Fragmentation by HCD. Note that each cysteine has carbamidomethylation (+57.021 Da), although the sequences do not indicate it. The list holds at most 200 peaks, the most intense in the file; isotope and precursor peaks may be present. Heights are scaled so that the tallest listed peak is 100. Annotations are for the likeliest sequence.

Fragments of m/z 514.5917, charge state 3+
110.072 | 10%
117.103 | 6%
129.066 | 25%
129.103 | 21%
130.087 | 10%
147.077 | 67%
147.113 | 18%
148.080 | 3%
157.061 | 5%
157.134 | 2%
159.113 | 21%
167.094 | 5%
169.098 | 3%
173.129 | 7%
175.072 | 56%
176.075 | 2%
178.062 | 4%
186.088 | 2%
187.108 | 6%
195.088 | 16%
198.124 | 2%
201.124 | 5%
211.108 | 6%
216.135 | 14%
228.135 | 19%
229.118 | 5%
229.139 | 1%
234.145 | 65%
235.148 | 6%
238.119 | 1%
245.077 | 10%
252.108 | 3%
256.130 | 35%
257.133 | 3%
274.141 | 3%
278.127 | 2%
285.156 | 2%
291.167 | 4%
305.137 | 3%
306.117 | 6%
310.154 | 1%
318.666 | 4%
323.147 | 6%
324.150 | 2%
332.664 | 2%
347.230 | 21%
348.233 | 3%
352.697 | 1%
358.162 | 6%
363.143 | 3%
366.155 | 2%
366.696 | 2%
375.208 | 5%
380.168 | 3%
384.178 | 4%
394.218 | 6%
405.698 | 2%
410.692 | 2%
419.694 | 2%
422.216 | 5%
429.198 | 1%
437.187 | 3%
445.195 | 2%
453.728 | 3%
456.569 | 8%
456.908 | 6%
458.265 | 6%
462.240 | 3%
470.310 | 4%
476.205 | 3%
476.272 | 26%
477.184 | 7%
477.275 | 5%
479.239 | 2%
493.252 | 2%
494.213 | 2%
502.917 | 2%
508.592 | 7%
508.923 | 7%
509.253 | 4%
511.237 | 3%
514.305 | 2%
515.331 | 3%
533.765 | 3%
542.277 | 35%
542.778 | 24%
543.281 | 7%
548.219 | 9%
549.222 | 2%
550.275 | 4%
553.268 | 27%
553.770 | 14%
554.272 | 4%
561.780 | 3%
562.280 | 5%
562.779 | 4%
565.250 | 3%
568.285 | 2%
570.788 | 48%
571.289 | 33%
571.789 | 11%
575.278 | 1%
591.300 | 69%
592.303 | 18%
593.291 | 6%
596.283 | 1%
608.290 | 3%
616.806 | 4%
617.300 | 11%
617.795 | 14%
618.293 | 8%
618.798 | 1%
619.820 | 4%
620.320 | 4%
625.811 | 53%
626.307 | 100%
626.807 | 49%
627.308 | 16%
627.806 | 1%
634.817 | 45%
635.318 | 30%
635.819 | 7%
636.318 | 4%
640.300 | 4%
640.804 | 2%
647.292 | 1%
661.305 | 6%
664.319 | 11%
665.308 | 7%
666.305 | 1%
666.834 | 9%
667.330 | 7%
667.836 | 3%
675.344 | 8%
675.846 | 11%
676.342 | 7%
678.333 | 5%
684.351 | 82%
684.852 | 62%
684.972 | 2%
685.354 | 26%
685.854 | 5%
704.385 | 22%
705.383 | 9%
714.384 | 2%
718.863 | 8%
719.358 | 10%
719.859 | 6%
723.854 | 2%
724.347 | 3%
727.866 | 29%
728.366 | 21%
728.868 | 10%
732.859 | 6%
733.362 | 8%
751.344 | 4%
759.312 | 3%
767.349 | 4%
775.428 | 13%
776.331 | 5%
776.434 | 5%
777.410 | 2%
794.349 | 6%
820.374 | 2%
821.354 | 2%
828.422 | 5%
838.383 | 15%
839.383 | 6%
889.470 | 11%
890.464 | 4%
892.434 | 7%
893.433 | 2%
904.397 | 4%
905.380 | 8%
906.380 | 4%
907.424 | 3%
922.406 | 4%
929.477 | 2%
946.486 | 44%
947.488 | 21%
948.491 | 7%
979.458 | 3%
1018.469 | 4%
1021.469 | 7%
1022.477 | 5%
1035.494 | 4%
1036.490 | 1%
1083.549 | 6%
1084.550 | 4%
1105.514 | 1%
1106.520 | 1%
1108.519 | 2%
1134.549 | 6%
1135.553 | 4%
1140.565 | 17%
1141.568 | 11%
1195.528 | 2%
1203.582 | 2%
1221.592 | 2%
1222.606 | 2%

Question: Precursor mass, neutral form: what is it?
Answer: The m/z less the proton mass (1.00728), all multiplied by 3, is 1540.753 Da.

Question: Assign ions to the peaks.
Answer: 626.31 y12-NH3²⁺, 684.35 y13²⁺, 591.30 y5, 147.08 a2, 234.15 y2, 684.85 y13²⁺ 13C, 175.07 b2, 625.81 y12-H2O²⁺, 626.81 y12-NH3²⁺ 13C, 570.79 y11²⁺, 634.82 y12²⁺, 946.49 y9, 256.13 b3-H2O, 542.28 y10²⁺, 571.29 y11²⁺ 13C, 635.32 y12²⁺ 13C, 727.87 y14²⁺, 476.27 y4, 685.35 y13²⁺ 13C2, 542.78 y10²⁺ 13C, 704.39 y6, 347.23 y3, 728.37 y14²⁺ 13C, 947.49 y9 13C, 159.11 int. SV-CO, 129.10 y1-H2O, 228.14 int. VQ, 147.11 y1, 592.30 y5 13C, 1140.57 y11, 627.31 y12-NH3²⁺ 13C2, 195.09 int. GH, 838.38 b9, 216.14 y2-H2O, 775.43 y7, 571.79 y11²⁺ 13C2, 889.47 y8, 675.85 y13-H2O²⁺ 13C, 1141.57 y11 13C, 110.07 imm H, 719.36 y14-NH3²⁺, 245.08 int. DE, 130.09 y1-NH3, 728.87 y14²⁺ 13C2, 705.38 y6 13C, 456.57 y13³⁺, 675.34 y13-H2O²⁺, 718.86 y14-H2O²⁺, 508.92 parent-H2O³⁺ 13C, 173.13 int. IS-CO, 635.82 y12²⁺ 13C2, 543.28 y10²⁺ 13C2, 948.49 y9 13C2, 676.34 y13-H2O²⁺ 13C2, 508.59 parent-H2O³⁺, 1083.55 y10, 839.38 b9 13C, 187.11 int. SV, 719.86 y14-NH3²⁺ 13C, 235.15 y2 13C, 323.15 int. QGH, 458.27 y4-H2O, 358.16 int. IDE, 167.09 int. GH-CO, 477.28 y4 13C, 422.22 int. VQGH, 776.43 y7 13C, 157.06 b2-H2O, 229.12 int. ID, 685.85 y13²⁺ 13C3, 201.12 int. IS, 1084.55 y10 13C, 509.25 parent-H2O³⁺ 13C2, 767.35 b8, 636.32 y12²⁺ 13C3, 384.18 b8²⁺, 274.14 b3, 252.11 int. GHG, 148.08 a2 13C, 561.78 y11-H2O²⁺, 348.23 y3 13C, 533.77 y10-NH3²⁺, 169.10 int. SV-H2O, 257.13 b3-H2O 13C, 380.17 int. QGHG, 419.69 b9²⁺, 176.08 b2 13C, 568.29 a6, 820.37 b9-H2O, 410.69 b9-H2O²⁺, 1195.53 b12, 324.15 int. QGH 13C, 821.35 b9-NH3, 366.16 int. GHGN, 285.16 int. VQG, 186.09 int. QG, 445.20 int. DEIS, 229.14 int. VQ 13C, 596.28 b6, 429.20 int. AIDE, 627.81 y12-NH3²⁺ 13C3, 352.70 y6²⁺

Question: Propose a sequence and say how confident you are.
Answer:
1) SSVQGHGNAIDEISK: 0.99